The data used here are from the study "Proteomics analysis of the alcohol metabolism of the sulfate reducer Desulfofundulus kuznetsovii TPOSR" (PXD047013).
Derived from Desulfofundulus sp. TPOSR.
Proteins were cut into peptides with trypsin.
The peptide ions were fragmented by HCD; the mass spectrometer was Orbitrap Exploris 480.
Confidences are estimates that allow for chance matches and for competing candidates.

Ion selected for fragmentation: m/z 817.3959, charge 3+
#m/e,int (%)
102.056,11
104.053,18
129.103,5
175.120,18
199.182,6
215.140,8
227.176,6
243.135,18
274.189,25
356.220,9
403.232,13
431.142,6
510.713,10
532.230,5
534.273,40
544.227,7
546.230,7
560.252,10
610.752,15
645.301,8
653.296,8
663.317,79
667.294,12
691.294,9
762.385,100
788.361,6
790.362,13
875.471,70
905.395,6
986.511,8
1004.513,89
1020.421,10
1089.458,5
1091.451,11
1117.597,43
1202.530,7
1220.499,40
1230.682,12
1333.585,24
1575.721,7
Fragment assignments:
imm(E) 102.06
imm(M) 104.05
y1 175.12
internal LL-CO 199.18
internal EL-CO 215.14
internal LL 227.18
internal EL 243.14
y2 274.19
internal ELL 356.22
y3 403.23
internal DDAE 431.14
b9++ 510.71
y4 534.27
b10++ 546.23
b5 560.25
b11++ 610.75
y5-H2O 645.30
y5 663.32
b12++ 667.29
b6 691.29
y6 762.39
b14++ 788.36
b7 790.36
y7 875.47
b8 905.40
y8-H2O 986.51
y8 1004.51
b9 1020.42
b10 1091.45
y9 1117.60
b11 1220.50
y10 1230.68
b12 1333.59
b14 1575.72
Possible peptides:
1. MNKADMVDDAELLELVEMEVR (99%)
Modifications: none
Calculated monoisotopic mass: 2449.1539 Da
Precursor error: +4.9 ppm
Explained intensity: 95%
Precursor neutral mass: 2449.166 Da
Specificity: one end was not made by the enzyme
Order not fixed by the main ion series: M1-D5